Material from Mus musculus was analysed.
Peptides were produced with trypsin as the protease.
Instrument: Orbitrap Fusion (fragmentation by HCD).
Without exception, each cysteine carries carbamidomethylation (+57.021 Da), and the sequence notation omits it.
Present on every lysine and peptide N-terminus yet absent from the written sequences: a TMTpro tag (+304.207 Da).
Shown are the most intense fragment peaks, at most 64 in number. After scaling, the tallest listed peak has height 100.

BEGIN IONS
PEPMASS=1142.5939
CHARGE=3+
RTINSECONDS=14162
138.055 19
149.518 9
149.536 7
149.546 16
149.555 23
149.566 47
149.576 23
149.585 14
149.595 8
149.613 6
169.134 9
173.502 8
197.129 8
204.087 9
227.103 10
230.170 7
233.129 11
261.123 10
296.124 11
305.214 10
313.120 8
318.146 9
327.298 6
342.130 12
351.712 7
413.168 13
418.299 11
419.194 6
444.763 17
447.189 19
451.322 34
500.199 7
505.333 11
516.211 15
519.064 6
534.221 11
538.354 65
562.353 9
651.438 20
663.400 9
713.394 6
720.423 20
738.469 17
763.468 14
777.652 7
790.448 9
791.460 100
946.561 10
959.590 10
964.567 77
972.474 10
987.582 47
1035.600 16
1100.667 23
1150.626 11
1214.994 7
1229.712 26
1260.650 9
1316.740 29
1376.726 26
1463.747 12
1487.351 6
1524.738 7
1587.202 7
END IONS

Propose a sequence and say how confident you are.
SLGTGAPVIESPYGESISPEDAPESISK
ID confidence: 99%

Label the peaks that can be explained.
y1 (451.322); y2 (538.354); y3 (651.438); y4 (738.469); y6 (964.567); y7 (1035.600); y8 (1150.626); y10 (1376.726); y11 (1463.747); b2 (505.333); b3 (562.353); b4 (663.400); b5 (720.423); b6 (791.460); b8 (987.582); b9 (1100.667); b10 (1229.712); b11 (1316.740); y6-H2O (946.561); y21-H2O++ (1260.650); a6 (763.468); a8 (959.590); int. PV-CO (169.134); int. PV (197.129); int. PE (227.103); int. PY-CO (233.129); int. PY (261.123); int. PYG (318.146); int. PED (342.130); int. PEDA (413.168); int. PYGE (447.189); int. PYGES (534.221); intact tag (305.214)

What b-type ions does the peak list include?
b2, b3, b4, b5, b6, b8, b9, b10 and b11.